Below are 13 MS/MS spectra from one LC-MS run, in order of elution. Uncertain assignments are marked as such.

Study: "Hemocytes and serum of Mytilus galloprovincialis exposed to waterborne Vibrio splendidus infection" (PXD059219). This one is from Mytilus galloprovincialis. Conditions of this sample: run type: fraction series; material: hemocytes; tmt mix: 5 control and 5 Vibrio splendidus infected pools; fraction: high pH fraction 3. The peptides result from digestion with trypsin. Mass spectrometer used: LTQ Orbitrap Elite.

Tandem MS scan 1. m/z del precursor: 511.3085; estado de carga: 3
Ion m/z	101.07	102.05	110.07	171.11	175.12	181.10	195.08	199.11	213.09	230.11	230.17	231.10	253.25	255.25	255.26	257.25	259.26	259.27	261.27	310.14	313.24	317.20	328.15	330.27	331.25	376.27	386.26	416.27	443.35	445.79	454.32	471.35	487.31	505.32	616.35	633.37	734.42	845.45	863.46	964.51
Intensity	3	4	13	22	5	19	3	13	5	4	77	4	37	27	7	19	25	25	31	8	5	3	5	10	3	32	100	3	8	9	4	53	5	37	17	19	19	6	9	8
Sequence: LK[TMT6plex]PTETQEK[TMT6plex]
Reliability: 99%
Runners-up: none
Mass error: +0.9 ppm; Intensity explained: 45%; Precursor neutral mass: 1530.904 Da; Residues the ladder does not order: L1-K2
Fragment matches:
mz,ion
101.07,immonium Q
102.05,immonium E
230.17,intact tag
310.14,internal PTE-H2O
328.15,internal PTE
376.27,y1
443.35,a2
454.32,b2-NH3
471.35,b2
487.31,y2-H2O
505.32,y2
616.35,y3-NH3
633.37,y3
734.42,y4
845.45,y5-H2O
863.46,y5
964.51,y6

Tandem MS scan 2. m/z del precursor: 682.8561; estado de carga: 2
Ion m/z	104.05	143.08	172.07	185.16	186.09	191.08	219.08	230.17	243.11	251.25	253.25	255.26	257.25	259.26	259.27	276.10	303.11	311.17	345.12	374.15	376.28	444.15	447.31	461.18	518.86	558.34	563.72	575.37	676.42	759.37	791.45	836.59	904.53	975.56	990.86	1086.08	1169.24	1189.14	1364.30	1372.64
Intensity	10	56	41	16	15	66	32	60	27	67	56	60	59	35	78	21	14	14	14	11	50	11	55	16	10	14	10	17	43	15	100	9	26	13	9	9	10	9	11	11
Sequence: SMGNAIDTQAK[TMT6plex]
Reliability: 99%
Runners-up: none
Mass error: +0.6 ppm; Intensity explained: 49%; Precursor neutral mass: 1363.698 Da; Residues the ladder does not order: S1-M2
Fragment matches:
mz,ion
104.05,immonium M
191.08,a2
219.08,b2
230.17,intact tag
243.11,internal GNA
276.10,b3
303.11,internal MGN
374.15,internal MGNA
376.28,y1
444.15,b5-NH3
447.31,y2
461.18,b5
558.34,y3-NH3
575.37,y3
676.42,y4
791.45,y5
904.53,y6
975.56,y7

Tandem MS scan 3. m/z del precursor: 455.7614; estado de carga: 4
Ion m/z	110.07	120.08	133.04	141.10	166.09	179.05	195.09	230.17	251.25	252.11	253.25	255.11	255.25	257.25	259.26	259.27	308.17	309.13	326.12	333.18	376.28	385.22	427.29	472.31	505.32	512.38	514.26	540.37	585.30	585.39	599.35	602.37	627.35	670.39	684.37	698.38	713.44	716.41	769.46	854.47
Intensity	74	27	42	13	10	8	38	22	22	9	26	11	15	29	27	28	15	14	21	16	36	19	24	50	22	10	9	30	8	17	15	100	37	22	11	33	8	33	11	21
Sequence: LDRLEAVIGHNPEK[TMT6plex]
Reliability: 98%
Runners-up: none
Mass error: +0.6 ppm; Intensity explained: 46%; Precursor neutral mass: 1819.016 Da; Residues the ladder does not order: L1-R3, L4-E5, V7-H10
Fragment matches:
mz,ion
110.07,immonium H
230.17,intact tag
308.17,internal IGH
309.13,internal GHN
376.28,y1
385.22,b3
505.32,y2
514.26,internal DRLE
599.35,a5
602.37,y3
627.35,b5
670.39,a6
698.38,b6
716.41,y4

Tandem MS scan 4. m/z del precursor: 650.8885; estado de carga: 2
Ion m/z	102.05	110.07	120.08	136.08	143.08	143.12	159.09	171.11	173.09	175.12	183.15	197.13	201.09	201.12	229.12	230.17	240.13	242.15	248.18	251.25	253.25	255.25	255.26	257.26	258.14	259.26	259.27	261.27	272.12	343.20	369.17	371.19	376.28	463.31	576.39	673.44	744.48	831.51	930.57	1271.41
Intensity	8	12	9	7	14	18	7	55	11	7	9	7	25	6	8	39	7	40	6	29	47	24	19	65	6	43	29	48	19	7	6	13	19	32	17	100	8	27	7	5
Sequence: VAAEVSAPLSK[TMT6plex]
Reliability: 99%
Runners-up: none
Mass error: +1.8 ppm; Intensity explained: 49%; Precursor neutral mass: 1299.762 Da; Residues the ladder does not order: V1-A2
Fragment matches:
mz,ion
102.05,immonium E
143.12,a2
171.11,b2
230.17,intact tag
240.13,internal VSA-H2O
242.15,b3
258.14,internal VSA
272.12,internal AAE
343.20,a4
371.19,b4
376.28,y1
463.31,y2
576.39,y3
673.44,y4
744.48,y5
831.51,y6
930.57,y7

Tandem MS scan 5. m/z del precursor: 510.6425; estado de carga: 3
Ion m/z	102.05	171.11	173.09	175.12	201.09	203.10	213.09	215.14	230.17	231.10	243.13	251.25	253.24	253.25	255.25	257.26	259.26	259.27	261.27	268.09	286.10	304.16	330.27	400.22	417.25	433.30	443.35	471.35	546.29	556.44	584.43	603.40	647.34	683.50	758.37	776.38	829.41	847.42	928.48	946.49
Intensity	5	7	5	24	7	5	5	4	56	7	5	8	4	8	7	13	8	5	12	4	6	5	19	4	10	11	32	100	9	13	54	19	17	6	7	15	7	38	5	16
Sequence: K[TMT6plex]LIVAETELER
Reliability: 98%
Runners-up: none
Mass error: +1.9 ppm; Intensity explained: 82%; Precursor neutral mass: 1528.906 Da; Residues the ladder does not order: K1-L2
Fragment matches:
mz,ion
102.05,immonium E
171.11,internal VA
173.09,internal AE-CO
175.12,y1
201.09,internal AE
203.10,internal ET-CO
213.09,internal ET-H2O
215.14,internal EL-CO
230.17,intact tag
231.10,internal ET
243.13,internal EL
304.16,y2
330.27,a1
400.22,y3-NH3
417.25,y3
443.35,a2
471.35,b2
546.29,y4
556.44,a3
584.43,b3
647.34,y5
683.50,b4
758.37,y6-H2O
776.38,y6
829.41,y7-H2O
847.42,y7
928.48,y8-H2O
946.49,y8

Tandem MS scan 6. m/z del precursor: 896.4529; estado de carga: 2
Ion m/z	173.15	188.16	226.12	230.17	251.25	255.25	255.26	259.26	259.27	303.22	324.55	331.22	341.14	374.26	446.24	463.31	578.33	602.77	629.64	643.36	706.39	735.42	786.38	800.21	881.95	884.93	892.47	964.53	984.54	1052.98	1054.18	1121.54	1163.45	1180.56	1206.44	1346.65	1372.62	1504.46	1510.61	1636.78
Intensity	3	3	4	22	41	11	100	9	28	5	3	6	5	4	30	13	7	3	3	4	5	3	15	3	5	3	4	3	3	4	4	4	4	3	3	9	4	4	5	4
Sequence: [TMT6plex]-TDPQDNWQN[Deamidated]SK[TMT6plex]
Reliability: 99%
Runners-up: none
Mass error: +4.0 ppm; Intensity explained: 32%; Precursor neutral mass: 1790.891 Da; Residues the ladder does not order: P3-Q4, S10-K11
Fragment matches:
mz,ion
230.17,intact tag
303.22,a1
331.22,b1
341.14,internal DPQ
446.24,b2
463.31,y2
578.33,y3
706.39,y4
786.38,b5
892.47,y5
1121.54,y7
1346.65,y9

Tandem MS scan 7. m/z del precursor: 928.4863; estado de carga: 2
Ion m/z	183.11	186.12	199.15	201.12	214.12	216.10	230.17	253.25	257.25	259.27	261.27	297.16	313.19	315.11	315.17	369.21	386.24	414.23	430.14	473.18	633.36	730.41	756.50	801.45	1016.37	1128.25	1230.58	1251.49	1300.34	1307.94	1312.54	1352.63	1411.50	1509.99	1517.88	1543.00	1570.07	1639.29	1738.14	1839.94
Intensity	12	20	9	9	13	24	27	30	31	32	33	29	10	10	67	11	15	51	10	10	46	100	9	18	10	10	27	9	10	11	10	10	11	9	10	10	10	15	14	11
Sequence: VTNVVIPGC[Carbamidomethyl]DAPPC[Carbamidomethyl]K[TMT6plex]
Reliability: 99%
Runners-up: none
Mass error: +2.5 ppm; Intensity explained: 61%; Precursor neutral mass: 1854.958 Da; Residues the ladder does not order: V1-T2, V5-I6, P7-D10, P13-K15
Fragment matches:
mz,ion
183.11,b2-H2O
186.12,internal NV-CO
199.15,internal VV
201.12,b2
214.12,internal NV
216.10,internal TN
230.17,intact tag
297.16,b3-H2O
313.19,internal NVV
315.11,internal PGC[Carbamidomethyl]
315.17,b3
386.24,a4
414.23,b4
430.14,internal PGC[Carbamidomethyl]D
633.36,y3
730.41,y4
801.45,y5
1230.58,y9

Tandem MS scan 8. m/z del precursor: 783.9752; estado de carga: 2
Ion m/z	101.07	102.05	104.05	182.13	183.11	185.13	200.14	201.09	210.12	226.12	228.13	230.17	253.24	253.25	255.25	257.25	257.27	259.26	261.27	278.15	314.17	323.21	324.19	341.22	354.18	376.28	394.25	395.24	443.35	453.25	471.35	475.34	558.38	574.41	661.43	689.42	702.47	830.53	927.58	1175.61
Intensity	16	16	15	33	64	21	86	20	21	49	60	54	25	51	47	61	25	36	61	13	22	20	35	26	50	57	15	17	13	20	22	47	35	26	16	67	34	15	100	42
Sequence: QVLAEVPQQVVK[TMT6plex]
Reliability: 99%
Runners-up: none
Mass error: +0.9 ppm; Intensity explained: 49%; Precursor neutral mass: 1565.936 Da; Residues the ladder does not order: Q1-V2, A4-V6
Fragment matches:
mz,ion
101.07,a1
102.05,immonium E
200.14,a2
210.12,b2-H2O
228.13,b2
230.17,intact tag
314.17,internal LAE
323.21,b3-H2O
324.19,b3-NH3
341.22,b3
354.18,internal PQQ
376.28,y1
394.25,b4-H2O
453.25,internal VPQQ
475.34,y2
574.41,y3
702.47,y4
830.53,y5
927.58,y6

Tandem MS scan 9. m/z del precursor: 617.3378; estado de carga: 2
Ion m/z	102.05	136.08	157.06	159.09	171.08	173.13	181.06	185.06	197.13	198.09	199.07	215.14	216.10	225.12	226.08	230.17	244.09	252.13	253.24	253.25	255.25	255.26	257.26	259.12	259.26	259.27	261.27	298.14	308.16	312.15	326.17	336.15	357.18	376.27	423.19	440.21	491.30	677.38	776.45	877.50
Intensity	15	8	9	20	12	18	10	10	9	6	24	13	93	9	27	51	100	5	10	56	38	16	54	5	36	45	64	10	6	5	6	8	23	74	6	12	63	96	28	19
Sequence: NELTVWDK[TMT6plex]
Reliability: 99%
Runners-up: none
Mass error: +0.5 ppm; Intensity explained: 57%; Precursor neutral mass: 1232.661 Da; Residues the ladder does not order: N1-E2
Fragment matches:
mz,ion
102.05,immonium E
159.09,immonium W
197.13,internal LT-H2O
215.14,internal LT
216.10,a2
226.08,b2-H2O
230.17,intact tag
244.09,b2
357.18,b3
376.27,y1
440.21,b4-H2O
491.30,y2
677.38,y3
776.45,y4
877.50,y5

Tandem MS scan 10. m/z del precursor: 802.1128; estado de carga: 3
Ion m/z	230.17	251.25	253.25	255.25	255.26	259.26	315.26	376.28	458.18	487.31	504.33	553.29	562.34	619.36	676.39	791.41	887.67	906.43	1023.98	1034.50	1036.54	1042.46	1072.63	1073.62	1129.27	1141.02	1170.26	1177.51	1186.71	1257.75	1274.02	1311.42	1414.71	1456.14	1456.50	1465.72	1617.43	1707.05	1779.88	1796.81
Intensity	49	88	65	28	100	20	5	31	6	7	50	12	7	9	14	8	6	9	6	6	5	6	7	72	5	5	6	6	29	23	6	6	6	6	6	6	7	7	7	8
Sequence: [TMT6plex]-K[TMT6plex]LEEDLAIQDDGN[Deamidated]QK[TMT6plex]
Reliability: 99%
Runners-up: none
Mass error: +2.7 ppm; Intensity explained: 41%; Precursor neutral mass: 2403.317 Da; Residues the ladder does not order: K1-D5
Fragment matches:
mz,ion
230.17,intact tag
376.28,y1
487.31,y2-NH3
504.33,y2
619.36,y3
676.39,y4
791.41,y5
906.43,y6
1034.50,y7
1073.62,b5
1186.71,b6
1257.75,b7

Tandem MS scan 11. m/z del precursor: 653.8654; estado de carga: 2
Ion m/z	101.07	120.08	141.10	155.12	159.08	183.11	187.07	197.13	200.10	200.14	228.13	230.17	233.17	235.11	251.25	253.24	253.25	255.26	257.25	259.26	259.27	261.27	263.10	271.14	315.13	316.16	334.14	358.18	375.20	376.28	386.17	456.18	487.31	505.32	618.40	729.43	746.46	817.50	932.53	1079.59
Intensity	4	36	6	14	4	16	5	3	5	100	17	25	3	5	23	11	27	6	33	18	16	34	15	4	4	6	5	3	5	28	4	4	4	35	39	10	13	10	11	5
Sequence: NLFDAQLEK[TMT6plex]
Reliability: 99%
Runners-up: none
Mass error: +2.4 ppm; Intensity explained: 63%; Precursor neutral mass: 1305.716 Da; Residues the ladder does not order: N1-L2
Fragment matches:
mz,ion
101.07,immonium Q
120.08,immonium F
159.08,internal DA-CO
187.07,internal DA
200.10,internal AQ
200.14,a2
228.13,b2
230.17,intact tag
235.11,internal FD-CO
263.10,internal FD
315.13,internal DAQ
334.14,internal FDA
358.18,b3-NH3
375.20,b3
376.28,y1
487.31,y2-H2O
505.32,y2
618.40,y3
729.43,y4-NH3
746.46,y4
817.50,y5
932.53,y6
1079.59,y7

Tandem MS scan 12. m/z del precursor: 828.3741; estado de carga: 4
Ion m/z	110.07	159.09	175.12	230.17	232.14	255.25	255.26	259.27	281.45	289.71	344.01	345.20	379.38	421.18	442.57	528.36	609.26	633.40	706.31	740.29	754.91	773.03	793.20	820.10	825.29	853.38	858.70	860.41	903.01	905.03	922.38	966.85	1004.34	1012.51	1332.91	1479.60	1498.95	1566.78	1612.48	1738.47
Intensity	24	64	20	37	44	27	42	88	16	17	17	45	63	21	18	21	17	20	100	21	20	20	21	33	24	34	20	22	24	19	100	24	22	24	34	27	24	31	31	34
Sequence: [TMT6plex]-N[Deamidated]SC[Carbamidomethyl]TGGDWQDEEK[TMT6plex]EQPHFPFDDGR
Reliability: 80%
Runners-up: none
Precursor neutral mass: 3309.467 Da
Fragment matches:
mz,ion
110.07,immonium H
159.09,immonium W
175.12,y1
230.17,intact tag
232.14,y2
345.20,b1
609.26,y5
706.31,y6
853.38,y7
922.38,b7

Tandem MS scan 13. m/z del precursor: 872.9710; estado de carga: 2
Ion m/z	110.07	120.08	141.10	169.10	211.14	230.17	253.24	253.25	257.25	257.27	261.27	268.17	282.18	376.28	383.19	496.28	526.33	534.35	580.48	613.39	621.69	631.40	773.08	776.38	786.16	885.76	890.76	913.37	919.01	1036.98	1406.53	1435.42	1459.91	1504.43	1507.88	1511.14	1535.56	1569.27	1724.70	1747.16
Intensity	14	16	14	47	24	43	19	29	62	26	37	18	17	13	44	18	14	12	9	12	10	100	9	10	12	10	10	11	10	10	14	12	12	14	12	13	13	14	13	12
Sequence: LPAVDLFENDPGTK[TMT6plex]
Reliability: 85%
Runners-up: none
Mass error: +1.6 ppm; Intensity explained: 39%; Precursor neutral mass: 1743.927 Da; Residues the ladder does not order: L1-P2, V4-D5, L6-D10, G12-T13
Fragment matches:
mz,ion
120.08,immonium F
211.14,b2
230.17,intact tag
268.17,internal PAV
282.18,b3
376.28,y1
383.19,internal PAVD
496.28,b5
534.35,y3
613.39,y4-H2O
631.40,y4